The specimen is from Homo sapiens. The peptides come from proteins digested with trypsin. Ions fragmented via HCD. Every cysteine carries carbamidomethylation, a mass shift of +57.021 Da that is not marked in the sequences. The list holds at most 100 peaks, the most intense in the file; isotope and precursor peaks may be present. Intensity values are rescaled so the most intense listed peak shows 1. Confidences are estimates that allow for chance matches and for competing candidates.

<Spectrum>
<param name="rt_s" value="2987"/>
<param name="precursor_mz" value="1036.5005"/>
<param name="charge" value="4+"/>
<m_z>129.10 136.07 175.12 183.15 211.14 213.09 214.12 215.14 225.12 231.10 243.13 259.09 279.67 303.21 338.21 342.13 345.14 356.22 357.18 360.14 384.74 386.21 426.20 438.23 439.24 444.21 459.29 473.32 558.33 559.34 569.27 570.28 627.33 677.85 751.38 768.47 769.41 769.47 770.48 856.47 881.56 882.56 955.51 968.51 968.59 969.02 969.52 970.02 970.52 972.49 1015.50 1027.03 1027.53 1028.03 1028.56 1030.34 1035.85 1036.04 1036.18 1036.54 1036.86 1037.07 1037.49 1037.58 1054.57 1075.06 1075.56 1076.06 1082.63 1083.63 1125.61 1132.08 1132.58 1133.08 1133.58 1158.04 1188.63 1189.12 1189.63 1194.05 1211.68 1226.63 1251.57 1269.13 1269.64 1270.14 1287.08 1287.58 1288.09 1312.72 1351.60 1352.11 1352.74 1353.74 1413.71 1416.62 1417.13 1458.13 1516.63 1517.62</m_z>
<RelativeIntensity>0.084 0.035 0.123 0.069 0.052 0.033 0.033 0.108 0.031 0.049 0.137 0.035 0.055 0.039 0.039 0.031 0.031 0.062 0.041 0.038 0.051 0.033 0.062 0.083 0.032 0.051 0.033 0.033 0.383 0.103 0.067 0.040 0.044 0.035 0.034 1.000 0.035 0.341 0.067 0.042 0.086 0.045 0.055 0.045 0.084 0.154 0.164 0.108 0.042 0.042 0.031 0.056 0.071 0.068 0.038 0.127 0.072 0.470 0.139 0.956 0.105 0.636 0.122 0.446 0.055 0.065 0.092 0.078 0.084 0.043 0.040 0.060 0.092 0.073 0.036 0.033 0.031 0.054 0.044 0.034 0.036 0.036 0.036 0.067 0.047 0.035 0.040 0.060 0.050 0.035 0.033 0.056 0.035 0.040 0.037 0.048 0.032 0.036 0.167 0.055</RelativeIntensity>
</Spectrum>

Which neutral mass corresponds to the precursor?
Result 4141.973 Da; calc: (m/z − 1.00728) × 4.

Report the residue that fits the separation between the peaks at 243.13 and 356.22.
That is a gap of 113.09, so it matches leucine or isoleucine (L/I) (residue mass 113.08).

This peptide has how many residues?
Its length is 37 residues.

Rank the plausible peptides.
ELIAEAKAEVTEEVEDGKEEDEEEETENSLPIPASKR (0.99)

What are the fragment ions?
175.12 -> y1 | 303.21 -> y2 | 558.33 -> y5 | 279.67 -> y5²⁺ | 768.47 -> y7 | 384.74 -> y7²⁺ | 881.56 -> y8 | 968.59 -> y9 | 1082.63 -> y10 | 1211.68 -> y11 | 1312.72 -> y12 | 1194.05 -> y21²⁺ | 1251.57 -> y22²⁺ | 243.13 -> b2 | 356.22 -> b3 | 627.33 -> b6 | 955.51 -> b9 | 1054.57 -> b10 | 1413.71 -> b13 | 1158.04 -> b21²⁺ | 1287.08 -> b23²⁺ | 1351.60 -> b24²⁺ | 225.12 -> b2-H2O | 338.21 -> b3-H2O | 1458.13 -> b26-NH3²⁺ | 215.14 -> a2 | 183.15 -> internal LP-CO | 211.14 -> internal LP | 213.09 -> internal TE-H2O | 231.10 -> internal TE | 259.09 -> internal EE | 342.13 -> internal TEE-H2O | 345.14 -> internal TEN | 360.14 -> internal TEE | 444.21 -> internal GKEE | 559.34 -> y5 13C | 769.47 -> y7 13C | 770.48 -> y7 13C2 | 882.56 -> y8 13C | 1083.63 -> y10 13C | 1287.58 -> b23²⁺ 13C | 1288.09 -> b23²⁺ 13C2 | 1352.11 -> b24²⁺ 13C